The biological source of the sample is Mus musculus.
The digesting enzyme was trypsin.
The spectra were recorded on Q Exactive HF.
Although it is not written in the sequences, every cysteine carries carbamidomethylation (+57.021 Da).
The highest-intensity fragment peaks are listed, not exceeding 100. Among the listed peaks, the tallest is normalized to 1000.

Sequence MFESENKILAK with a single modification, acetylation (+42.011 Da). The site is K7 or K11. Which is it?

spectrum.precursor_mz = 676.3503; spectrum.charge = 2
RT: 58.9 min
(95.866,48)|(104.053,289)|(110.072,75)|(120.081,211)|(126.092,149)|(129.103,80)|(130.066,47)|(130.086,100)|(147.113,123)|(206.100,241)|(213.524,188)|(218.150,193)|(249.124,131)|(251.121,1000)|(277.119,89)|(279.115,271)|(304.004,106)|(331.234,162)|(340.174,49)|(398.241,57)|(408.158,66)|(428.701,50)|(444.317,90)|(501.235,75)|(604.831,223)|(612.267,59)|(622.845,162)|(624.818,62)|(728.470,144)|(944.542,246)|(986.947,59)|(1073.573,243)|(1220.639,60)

Modification site K7, peptide MFESENK(+42.01)ILAK. K7, not K11, is consistent with y1 at 147.113, y2 at 218.150 and y3 at 331.234.

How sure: secure
Explained peaks: {"y1": 147.113, "y2": 218.150, "y3": 331.234, "y4": 444.317, "y6": 728.470, "y8": 944.542, "y9": 1073.573, "y10": 1220.639, "b2": 279.115, "b3": 408.158, "y1-H2O": 129.103, "y1-NH3": 130.086, "a2": 251.121, "int FE-CO": 249.124, "int FE": 277.119, "int NK(+42.01)I": 398.241, "M immonium": 104.053, "F immonium": 120.081, "K(ac)-NH3 immonium": 126.092}